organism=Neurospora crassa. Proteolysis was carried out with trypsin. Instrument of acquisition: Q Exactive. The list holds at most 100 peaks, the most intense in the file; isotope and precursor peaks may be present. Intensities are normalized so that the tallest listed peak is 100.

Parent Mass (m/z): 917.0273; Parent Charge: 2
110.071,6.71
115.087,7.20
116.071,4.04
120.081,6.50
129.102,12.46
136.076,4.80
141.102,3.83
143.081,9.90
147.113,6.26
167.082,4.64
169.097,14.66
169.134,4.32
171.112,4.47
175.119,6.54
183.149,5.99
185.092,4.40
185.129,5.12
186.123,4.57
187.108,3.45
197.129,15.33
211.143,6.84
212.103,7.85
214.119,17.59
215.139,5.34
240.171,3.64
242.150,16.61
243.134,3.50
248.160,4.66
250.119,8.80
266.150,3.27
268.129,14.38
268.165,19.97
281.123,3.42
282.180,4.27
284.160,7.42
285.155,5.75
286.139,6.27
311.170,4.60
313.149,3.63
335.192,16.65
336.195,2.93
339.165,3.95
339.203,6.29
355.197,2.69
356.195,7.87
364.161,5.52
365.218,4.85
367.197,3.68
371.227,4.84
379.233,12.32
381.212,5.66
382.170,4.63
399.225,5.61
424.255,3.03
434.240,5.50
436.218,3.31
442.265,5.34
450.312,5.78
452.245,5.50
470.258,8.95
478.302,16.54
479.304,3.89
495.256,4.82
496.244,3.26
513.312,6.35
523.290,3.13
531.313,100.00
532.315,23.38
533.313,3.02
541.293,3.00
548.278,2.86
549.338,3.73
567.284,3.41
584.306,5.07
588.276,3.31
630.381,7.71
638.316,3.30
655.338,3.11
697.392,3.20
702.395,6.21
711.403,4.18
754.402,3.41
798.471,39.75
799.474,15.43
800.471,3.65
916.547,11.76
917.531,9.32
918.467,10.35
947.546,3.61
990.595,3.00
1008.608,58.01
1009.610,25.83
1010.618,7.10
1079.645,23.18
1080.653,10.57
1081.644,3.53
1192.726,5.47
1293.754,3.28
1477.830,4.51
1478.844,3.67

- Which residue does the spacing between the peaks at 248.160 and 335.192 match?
  The gap equals 87.032 and corresponds to serine (S), which has a residue mass of 87.032.

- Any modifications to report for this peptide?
  Modifications to report: none.

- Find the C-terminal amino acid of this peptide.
  It is lysine (K).

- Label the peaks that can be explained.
  147.113 -> y1 | 248.160 -> y2 | 335.192 -> y3 | 531.313 -> y5 | 630.381 -> y6 | 798.471 -> y8 | 1008.608 -> y10 | 1079.645 -> y11 | 1192.726 -> y12 | 143.081 -> b2 | 242.150 -> b3 | 356.195 -> b4 | 754.402 -> b8 | 129.102 -> y1-H2O | 990.595 -> y10-H2O | 339.165 -> b4-NH3 | 436.218 -> b5-NH3 | 115.087 -> a2 | 141.102 -> int. AP-CO | 167.082 -> int. PS-H2O | 169.097 -> int. AP | 169.134 -> int. VP-CO | 171.112 -> int. AV | 183.149 -> int. PL-CO | 185.092 -> int. PS | 185.129 -> int. LA | 186.123 -> int. VN-CO | 187.108 -> int. VS | 197.129 -> int. VP | 211.143 -> int. PL | 212.103 -> int. NP | 214.119 -> int. VN | 215.139 -> int. TL | 266.150 -> int. PVS-H2O | 268.129 -> int. PST-H2O | 268.165 -> int. PAV | 282.180 -> int. LAP | 284.160 -> int. PVS | 285.155 -> int. AVN | 286.139 -> int. PST | 311.170 -> int. VNP | 365.218 -> int. PAVP | 379.233 -> int. APLP | 399.225 -> int. PSTL | 470.258 -> int. PSTLA | 478.302 -> int. PLPAV | 336.195 -> y3 isotope | 479.304 -> int. PLPAV isotope | 532.315 -> y5 isotope | 799.474 -> y8 isotope | 800.471 -> y8 2nd isotope | 1009.610 -> y10 isotope | 1010.618 -> y10 2nd isotope | 1080.653 -> y11 isotope

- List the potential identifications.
  * AAVNPSTLAPLPAVPVSTK: 99%

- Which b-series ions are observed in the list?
  b2, b3, b4 and b8.

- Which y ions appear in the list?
  y1, y2, y3, y5, y6, y8, y10, y11 and y12.

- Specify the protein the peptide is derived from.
  aldehyde dehydrogenase (NAD(+)) (NCU09648, Q7S275), residues 30 to 48.